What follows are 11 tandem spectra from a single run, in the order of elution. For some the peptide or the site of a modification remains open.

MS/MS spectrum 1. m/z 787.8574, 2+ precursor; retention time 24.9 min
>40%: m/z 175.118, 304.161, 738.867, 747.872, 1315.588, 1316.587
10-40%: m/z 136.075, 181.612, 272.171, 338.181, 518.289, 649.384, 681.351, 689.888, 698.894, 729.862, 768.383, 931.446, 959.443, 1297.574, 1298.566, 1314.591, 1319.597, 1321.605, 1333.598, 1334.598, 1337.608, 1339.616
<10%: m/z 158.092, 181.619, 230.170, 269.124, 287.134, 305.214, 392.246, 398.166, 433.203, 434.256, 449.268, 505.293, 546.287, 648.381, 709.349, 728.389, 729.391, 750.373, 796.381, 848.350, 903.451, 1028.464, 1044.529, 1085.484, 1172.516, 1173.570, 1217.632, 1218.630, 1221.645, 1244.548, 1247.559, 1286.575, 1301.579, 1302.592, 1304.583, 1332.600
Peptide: [TMTpro]-SGS[Phospho]YSYLEER
Certainty: very strong
Backbone bonds with an ion: 9 of 9
Labelled peaks: Imm-Y 136.075, y1-NH3 158.092, y1 175.118, y2-NH3 287.134, y2 304.161, intact tag 305.214, b1 392.246, y3 433.203, b2 449.268, b3-H3PO4 518.289, y4 546.287, b4-H3PO4 681.351, y5 709.349, parent-H3PO4++ 738.867, b5-H3PO4 768.383, y6 796.381, b5-H2O 848.350, b6-H3PO4 931.446, y7 959.443, y8-H3PO4 1028.464, b7-H3PO4 1044.529, y9-H3PO4 1085.484, b8-H3PO4 1173.570

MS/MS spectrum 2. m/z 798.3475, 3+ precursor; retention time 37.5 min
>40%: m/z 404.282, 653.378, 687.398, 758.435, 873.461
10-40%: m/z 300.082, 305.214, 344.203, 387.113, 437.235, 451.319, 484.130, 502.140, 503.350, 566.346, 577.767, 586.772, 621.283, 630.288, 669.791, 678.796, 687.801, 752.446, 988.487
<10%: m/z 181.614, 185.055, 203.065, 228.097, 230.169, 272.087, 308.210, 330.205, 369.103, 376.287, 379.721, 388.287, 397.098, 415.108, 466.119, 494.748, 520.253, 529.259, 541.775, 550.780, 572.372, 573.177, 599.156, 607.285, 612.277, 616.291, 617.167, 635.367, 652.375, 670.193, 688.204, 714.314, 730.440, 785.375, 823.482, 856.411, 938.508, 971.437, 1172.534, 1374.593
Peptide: [TMTpro]-VVS[Phospho]DADDSDS[Phospho]DAVSDK[TMTpro]
Certainty: weak
Alternatives: [TMTpro]-VVS[Phospho]DADDS[Phospho]DSDAVSDK[TMTpro], weak
Labelled peaks for the leading candidate: internal DS-H2O 185.055, internal DS 203.065, intact tag 305.214, a1 376.287, b1 404.282, y1 451.319, b2 503.350, y2 566.346, b3-H3PO4 572.372, y3-H2O 635.367, y3 653.378, b4-H3PO4 687.398, y4 752.446, b5-H3PO4 758.435, b4 785.375, y5 823.482, b5 856.411, b6-H3PO4 873.461, y6 938.508, b6 971.437, b7-H3PO4 988.487

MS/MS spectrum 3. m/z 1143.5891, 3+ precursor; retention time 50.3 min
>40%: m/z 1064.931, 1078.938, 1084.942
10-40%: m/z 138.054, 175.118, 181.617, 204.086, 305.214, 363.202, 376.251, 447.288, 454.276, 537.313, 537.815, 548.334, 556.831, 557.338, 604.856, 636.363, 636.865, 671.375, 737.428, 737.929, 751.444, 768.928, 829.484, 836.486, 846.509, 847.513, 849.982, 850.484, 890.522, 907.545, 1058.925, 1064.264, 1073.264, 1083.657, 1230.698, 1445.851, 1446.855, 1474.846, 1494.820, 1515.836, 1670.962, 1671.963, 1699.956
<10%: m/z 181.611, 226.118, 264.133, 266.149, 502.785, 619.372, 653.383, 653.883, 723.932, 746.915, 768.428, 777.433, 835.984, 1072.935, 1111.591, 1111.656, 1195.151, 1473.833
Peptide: [TMTpro]-AATAARPPAPPPAPQPPS[Phospho]PTPS[Phospho]PPRPTLAR
Certainty: strong
Alternatives: [TMTpro]-AATAARPPAPPPAPQPPSPT[Phospho]PS[Phospho]PPRPTLAR, very weak
Backbone bonds with an ion: 13 of 29
Labelled peaks for the leading candidate: y1 175.118, internal PPA 266.149, intact tag 305.214, internal PPAP 363.202, b1 376.251, b2 447.288, y8++ 454.276, y10-H3PO4++ 537.313, y10-H3PO4++ isotope 537.815, b3 548.334, y5 557.338, b10++ 604.856, b4 619.372, y12-H3PO4++ 636.363, y12-H3PO4++ isotope 636.865, b11++ 653.383, b11++ isotope 653.883, b13++ 737.428, b13++ isotope 737.929, b14-NH3++ 777.433, b6-NH3 829.484, b6 846.509, b15++ 849.982, b15++ isotope 850.484, y8-NH3 890.522, y8 907.545, a9 1083.657, b9 1111.656, a13 1445.851, a13 isotope 1446.855, b13 1473.833, b13 isotope 1474.846

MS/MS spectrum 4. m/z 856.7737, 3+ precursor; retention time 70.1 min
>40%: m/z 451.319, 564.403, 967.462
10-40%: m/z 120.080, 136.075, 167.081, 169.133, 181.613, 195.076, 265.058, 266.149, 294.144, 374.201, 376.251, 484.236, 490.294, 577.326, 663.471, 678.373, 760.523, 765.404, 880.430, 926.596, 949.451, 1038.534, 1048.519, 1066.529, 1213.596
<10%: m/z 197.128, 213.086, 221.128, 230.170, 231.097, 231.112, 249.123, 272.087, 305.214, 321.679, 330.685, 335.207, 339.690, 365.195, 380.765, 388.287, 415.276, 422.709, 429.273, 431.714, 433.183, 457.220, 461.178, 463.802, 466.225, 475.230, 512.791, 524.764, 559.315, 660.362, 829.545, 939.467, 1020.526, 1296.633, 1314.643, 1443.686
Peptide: [TMTpro]-ANSTSDSVFTETPS[Phospho]PVLK[TMTpro]
Certainty: very strong
Backbone bonds with an ion: 16 of 17
Labelled peaks: Imm-F 120.080, internal PV-CO 169.133, internal PV 197.128, internal TE-H2O 213.086, internal FT-CO 221.128, internal TE 231.097, internal FT-H2O 231.112, internal FT 249.123, internal PS[Phospho] 265.058, intact tag 305.214, b1 376.251, y4++ 380.765, y5-H3PO4++ 415.276, y1 451.319, internal PS[Phospho]PV 461.178, y6-H3PO4++ 463.802, b2 490.294, y6++ 512.791, b3-H2O 559.315, y2 564.403, b3 577.326, b4-H2O 660.362, y3 663.471, b4 678.373, y4 760.523, b5 765.404, y5-H3PO4 829.545, b6 880.430, y6-H3PO4 926.596, a7 939.467, b7-H2O 949.451, b7 967.462, a8 1038.534, b8-H2O 1048.519, b8 1066.529, b9 1213.596, b10-H2O 1296.633, b10 1314.643, b11 1443.686

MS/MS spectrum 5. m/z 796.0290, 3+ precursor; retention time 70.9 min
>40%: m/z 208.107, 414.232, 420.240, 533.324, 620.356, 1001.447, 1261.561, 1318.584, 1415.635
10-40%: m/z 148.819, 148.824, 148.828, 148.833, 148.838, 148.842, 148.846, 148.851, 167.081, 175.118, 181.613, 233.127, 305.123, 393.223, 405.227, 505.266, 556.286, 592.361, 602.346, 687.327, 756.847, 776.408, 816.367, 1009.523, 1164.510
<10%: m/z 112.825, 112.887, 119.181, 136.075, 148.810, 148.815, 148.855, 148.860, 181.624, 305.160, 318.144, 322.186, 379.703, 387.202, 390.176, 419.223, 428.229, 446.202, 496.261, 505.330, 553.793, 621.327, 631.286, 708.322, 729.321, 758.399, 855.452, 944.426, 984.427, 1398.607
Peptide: [TMTpro]-DLSSS[Phospho]PPGPYGQEMYAFR
Certainty: moderate
Alternatives: [TMTpro]-DLSS[Phospho]SPPGPYGQEMYAFR, very weak
Labelled peaks for the leading candidate: Imm-Y 136.075, y1 175.118, y2-NH3 305.160, internal GPY 318.144, y2 322.186, y3 393.223, b1 420.240, internal PYGQ 446.202, a2 505.330, b2 533.324, y4 556.286, a3 592.361, b3-H2O 602.346, b3 620.356, y10++ 631.286, y5 687.327, y12++ 708.322, y13++ 756.847, b5-H3PO4 776.408, y6 816.367, y7 944.426, y8-NH3 984.427, y8 1001.447, y9 1164.510, y10 1261.561, y11 1318.584, y12-NH3 1398.607, y12 1415.635

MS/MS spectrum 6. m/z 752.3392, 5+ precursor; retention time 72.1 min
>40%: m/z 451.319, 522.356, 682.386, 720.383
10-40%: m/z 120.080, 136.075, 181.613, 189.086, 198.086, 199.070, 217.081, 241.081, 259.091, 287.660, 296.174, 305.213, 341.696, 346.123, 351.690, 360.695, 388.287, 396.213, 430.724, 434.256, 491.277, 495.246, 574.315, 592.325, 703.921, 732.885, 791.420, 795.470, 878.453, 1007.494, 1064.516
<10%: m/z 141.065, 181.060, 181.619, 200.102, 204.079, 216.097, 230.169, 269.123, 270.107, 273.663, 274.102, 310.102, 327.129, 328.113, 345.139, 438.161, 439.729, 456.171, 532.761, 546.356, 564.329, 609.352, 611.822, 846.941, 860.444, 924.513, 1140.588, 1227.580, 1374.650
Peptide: [TMTpro]-EGTQASEGYFSQS[Phospho]QEEEFAQSEELC[Carbamidomethyl]AK[TMTpro]
Certainty: weak
Alternatives: [TMTpro]-EGTQASEGYFS[Phospho]QSQEEEFAQSEELC[Carbamidomethyl]AK[TMTpro], weak
Labelled peaks for the leading candidate: Imm-F 120.080, Imm-Y 136.075, internal SE-CO 189.086, internal SQ-H2O 198.086, internal SE-H2O 199.070, internal QA 200.102, internal SQ 216.097, internal SE 217.081, internal EE-H2O 241.081, internal EE 259.091, internal SEG 274.102, intact tag 305.213, internal QSE-H2O 327.129, internal SEE-H2O 328.113, y3++ 341.696, internal QSE 345.139, internal SEE 346.123, b1 434.256, y1 451.319, b2 491.277, y2 522.356, a3 564.329, b3-H2O 574.315, b3 592.325, y3 682.386, b4 720.383, b5 791.420, y4 795.470, b6-H2O 860.444, b6 878.453, y5 924.513, b7 1007.494, b8 1064.516, y7 1140.588, b9 1227.580, b10 1374.650

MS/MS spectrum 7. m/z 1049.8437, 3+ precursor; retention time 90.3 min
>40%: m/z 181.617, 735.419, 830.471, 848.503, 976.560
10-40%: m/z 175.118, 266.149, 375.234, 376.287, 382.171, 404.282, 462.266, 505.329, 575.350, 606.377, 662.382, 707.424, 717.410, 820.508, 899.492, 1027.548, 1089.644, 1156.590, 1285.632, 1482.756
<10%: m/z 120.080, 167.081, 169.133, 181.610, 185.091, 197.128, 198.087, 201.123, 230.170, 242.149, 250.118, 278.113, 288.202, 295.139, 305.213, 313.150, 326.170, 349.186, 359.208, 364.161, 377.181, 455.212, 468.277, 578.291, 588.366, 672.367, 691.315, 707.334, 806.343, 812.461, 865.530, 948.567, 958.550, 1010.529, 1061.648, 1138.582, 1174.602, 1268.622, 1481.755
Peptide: [TMTpro]-VTTEIQLPSQS[Phospho]PVEEQS[Phospho]PASLSSLR
Certainty: strong
Alternatives: [TMTpro]-VTTEIQLPS[Phospho]QSPVEEQS[Phospho]PASLSSLR, very weak
Backbone bonds with an ion: 14 of 24
Labelled peaks for the leading candidate: internal PS-H2O 167.081, internal PV-CO 169.133, y1 175.118, internal PS 185.091, internal PV 197.128, internal SL 201.123, internal IQ 242.149, y2 288.202, internal PSQ-H2O 295.139, intact tag 305.213, internal PSQ 313.150, internal PVE 326.170, y3 375.234, a1 376.287, b1 404.282, internal PVEE 455.212, y4 462.266, b2 505.329, y5 575.350, b3-H2O 588.366, b3 606.377, y6 662.382, a4 707.424, b4-H2O 717.410, b4 735.419, y8-H2O 812.461, a5 820.508, y8 830.471, b5 848.503, y9-H3PO4 899.492, a6 948.567, b6-H2O 958.550, b6 976.560, y10-H3PO4 1027.548, a7 1061.648, b7 1089.644, y11-H3PO4 1156.590, y12-H3PO4 1285.632, y14-H3PO4 1481.755, y14-H3PO4 isotope 1482.756

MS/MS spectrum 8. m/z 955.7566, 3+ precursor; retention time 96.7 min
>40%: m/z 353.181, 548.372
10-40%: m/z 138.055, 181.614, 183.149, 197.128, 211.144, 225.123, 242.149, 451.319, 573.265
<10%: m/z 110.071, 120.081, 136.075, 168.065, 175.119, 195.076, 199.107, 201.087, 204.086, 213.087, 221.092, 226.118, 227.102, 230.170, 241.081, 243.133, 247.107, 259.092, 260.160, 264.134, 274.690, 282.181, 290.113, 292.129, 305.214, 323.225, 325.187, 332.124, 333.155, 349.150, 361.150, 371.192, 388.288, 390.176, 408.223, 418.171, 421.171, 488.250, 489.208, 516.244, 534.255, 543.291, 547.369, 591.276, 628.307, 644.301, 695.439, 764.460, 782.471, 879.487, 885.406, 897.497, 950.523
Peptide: [Acetyl]-SLQYGAEET[Phospho]PLAGS[Phospho]YGAADSFPK[TMTpro]
Certainty: weak
Alternatives: [Acetyl]-SLQYGAEET[Phospho]PLAGSY[Phospho]GAADSFPK[TMTpro], very weak; [Acetyl]-SLQYGAEET[Phospho]PLAGSYGAADS[Phospho]FPK[TMTpro], very weak; [Acetyl]-SLQYGAEETPLAGS[Phospho]Y[Phospho]GAADSFPK[TMTpro], very weak
Labelled peaks for the leading candidate: Imm-F 120.081, Imm-Y 136.075, internal PL-CO 183.149, internal AE 201.087, internal PL 211.144, internal YG 221.092, b2-H2O 225.123, internal EE-H2O 241.081, internal LQ 242.149, b2 243.133, internal EE 259.092, internal QY-CO 264.134, y2++ 274.690, internal PLA 282.181, internal QY 292.129, intact tag 305.214, internal QYG 349.150, b3-H2O 353.181, b3 371.192, internal YGAE 421.171, y1 451.319, b4-H2O 516.244, b4 534.255, y2 548.372, b5-H2O 573.265, b5 591.276, b6-H2O 644.301, y3 695.439, y4-H2O 764.460, y4 782.471, y5-H2O 879.487, y5 897.497, y6-H2O 950.523

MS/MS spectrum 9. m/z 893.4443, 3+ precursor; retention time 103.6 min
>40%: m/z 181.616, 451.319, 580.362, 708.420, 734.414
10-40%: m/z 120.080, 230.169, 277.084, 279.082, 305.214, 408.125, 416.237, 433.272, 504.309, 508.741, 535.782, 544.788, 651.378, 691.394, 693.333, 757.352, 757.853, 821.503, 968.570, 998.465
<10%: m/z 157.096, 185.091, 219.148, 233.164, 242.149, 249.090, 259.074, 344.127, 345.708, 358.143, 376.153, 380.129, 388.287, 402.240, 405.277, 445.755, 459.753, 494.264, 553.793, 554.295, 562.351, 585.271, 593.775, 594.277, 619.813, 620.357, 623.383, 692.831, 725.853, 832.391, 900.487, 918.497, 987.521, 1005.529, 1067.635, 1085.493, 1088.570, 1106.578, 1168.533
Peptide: [TMTpro]-QAFT[Phospho]PSSTMM[Oxidation]EVFLQEK[TMTpro]
Certainty: weak
Alternatives: [TMTpro]-QAFT[Phospho]PSSTM[Oxidation]MEVFLQEK[TMTpro], weak
Labelled peaks for the leading candidate: Imm-F 120.080, internal PS-CO 157.096, internal PS 185.091, internal LQ 242.149, internal M[Oxidation]E-CO 249.090, internal M[Oxidation]E-H2O 259.074, internal M[Oxidation]E 277.084, internal MM[Oxidation] 279.082, intact tag 305.214, y3-H2O++ 345.708, internal M[Oxidation]EV-H2O 358.143, internal M[Oxidation]EV 376.153, internal TMM[Oxidation] 380.129, a1 405.277, internal MM[Oxidation]E 408.125, b1 433.272, y1 451.319, b2 504.309, y2-H2O 562.351, y2 580.362, a3 623.383, b3 651.378, y3-NH3 691.394, y3 708.420, b4-H3PO4 734.414, y4 821.503, b4 832.391, b6-H3PO4 918.497, y5 968.570, b6-H2O 998.465, b7-H3PO4 1005.529, y6 1067.635, b7-H2O 1085.493, b8-H3PO4 1106.578

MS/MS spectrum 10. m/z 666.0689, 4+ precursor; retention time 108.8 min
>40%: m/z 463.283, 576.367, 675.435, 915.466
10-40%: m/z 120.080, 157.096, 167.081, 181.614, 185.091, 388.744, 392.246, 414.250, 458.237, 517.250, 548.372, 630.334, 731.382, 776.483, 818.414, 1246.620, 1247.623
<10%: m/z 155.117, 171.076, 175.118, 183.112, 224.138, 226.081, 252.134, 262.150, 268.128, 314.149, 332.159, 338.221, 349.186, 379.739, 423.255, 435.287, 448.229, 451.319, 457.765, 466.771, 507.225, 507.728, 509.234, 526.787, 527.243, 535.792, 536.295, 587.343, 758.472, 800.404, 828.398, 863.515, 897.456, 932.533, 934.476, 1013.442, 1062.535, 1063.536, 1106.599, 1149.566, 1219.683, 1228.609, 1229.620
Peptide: [TMTpro]-SALVTSS[Phospho]SSLPSFPSTLS[Phospho]WSR
Certainty: weak
Alternatives: [TMTpro]-SALVTS[Phospho]SSSLPSFPSTLS[Phospho]WSR, very weak
Labelled peaks for the leading candidate: Imm-F 120.080, internal PS-CO 157.096, internal PS-H2O 167.081, y1 175.118, internal PS 185.091, y2 262.150, internal PSF-H2O 314.149, internal PSF 332.159, b1 392.246, a2 435.287, y3 448.229, y8-H3PO4++ 458.237, b2 463.283, y8++ 507.225, y8++ isotope 507.728, y4-H3PO4 517.250, a3 548.372, b3 576.367, y5-H3PO4 630.334, b4 675.435, y6-H3PO4 731.382, b5-H2O 758.472, b5 776.483, y7-H3PO4 818.414, b6 863.515, y8-H3PO4 915.466, b7-H3PO4 932.533, y8 1013.442, y9-H3PO4 1062.535, y9-H3PO4 isotope 1063.536, b9-H3PO4 1106.599, y10-H3PO4 1149.566, b10-H3PO4 1219.683, y11-H3PO4 1246.620, y11-H3PO4 isotope 1247.623

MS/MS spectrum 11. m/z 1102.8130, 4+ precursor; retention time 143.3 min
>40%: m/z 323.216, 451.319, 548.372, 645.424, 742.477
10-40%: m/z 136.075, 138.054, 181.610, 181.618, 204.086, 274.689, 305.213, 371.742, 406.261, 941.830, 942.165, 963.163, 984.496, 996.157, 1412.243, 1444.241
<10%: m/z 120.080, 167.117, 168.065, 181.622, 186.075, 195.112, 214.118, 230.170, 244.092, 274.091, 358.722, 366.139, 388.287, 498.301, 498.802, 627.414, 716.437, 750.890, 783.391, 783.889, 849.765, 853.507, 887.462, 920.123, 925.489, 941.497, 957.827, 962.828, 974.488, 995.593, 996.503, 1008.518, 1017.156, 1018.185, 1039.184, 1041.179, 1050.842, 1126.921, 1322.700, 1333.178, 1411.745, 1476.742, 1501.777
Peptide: [TMTpro]-TPGRPLS[Phospho]SYGM[Oxidation]DSRPPM[Oxidation]AIFELLDYIVNEPPPK[TMTpro]
Certainty: weak
Labelled peaks: Imm-F 120.080, Imm-Y 136.075, internal PP-CO 167.117, internal PP 195.112, internal VN 214.118, internal NE 244.092, y2++ 274.689, intact tag 305.213, y3++ 323.216, b4++ 358.722, y4++ 371.742, b1 406.261, y1 451.319, b7-H3PO4++ 498.301, y2 548.372, y3-H2O 627.414, y3 645.424, b4 716.437, y4 742.477, y5-H2O 853.507, b7-H3PO4 995.593

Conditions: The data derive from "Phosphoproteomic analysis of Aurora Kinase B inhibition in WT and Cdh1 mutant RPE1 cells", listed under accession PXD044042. Derived from Homo sapiens. Urea lysis, reduction/alkylation, LysC/trypsin digestion, TMT16 labelling, pooling, Fe-NTA phosphopeptide enrichment, StageTip desalting; hrMS2 on Orbitrap Eclipse (flow-through fractionated by basic reverse phase for RTS-SPS-MS3). Experimental condition: strain: RPE1; material: cells; tmt mix: wild type and Cdh1 mutant, barasertib and untreated. Digested with trypsin. The mass spectrometer used was Orbitrap Eclipse, with HCD as the fragmentation method.